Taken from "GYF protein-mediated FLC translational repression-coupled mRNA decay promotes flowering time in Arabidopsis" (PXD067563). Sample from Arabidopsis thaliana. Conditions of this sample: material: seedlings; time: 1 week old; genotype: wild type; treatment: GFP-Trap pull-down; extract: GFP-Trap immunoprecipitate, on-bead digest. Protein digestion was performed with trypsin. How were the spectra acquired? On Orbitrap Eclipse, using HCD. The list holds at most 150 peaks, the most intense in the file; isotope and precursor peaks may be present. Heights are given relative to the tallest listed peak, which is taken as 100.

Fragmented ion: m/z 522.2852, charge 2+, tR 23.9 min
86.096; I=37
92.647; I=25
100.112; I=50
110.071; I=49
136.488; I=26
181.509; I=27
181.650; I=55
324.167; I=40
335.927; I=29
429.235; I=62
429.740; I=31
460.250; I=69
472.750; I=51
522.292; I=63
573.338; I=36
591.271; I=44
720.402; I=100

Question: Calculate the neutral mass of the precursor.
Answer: That works out to 1042.556 Da: (m/z − 1.00728) × 2.

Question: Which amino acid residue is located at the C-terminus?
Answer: Arginine, symbol R.

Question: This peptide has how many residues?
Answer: Residues: 9.

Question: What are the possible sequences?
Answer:
* VSHFLPTSR (99%)

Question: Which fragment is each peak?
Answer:
460.250 y4
573.338 y5
720.402 y6
429.235 y7 2+
472.750 y8 2+
324.167 b3
86.096 immonium L/I
110.071 immonium H
429.740 y7 2+ 13C

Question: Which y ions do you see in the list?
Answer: y4, y5, y6, y7 and y8.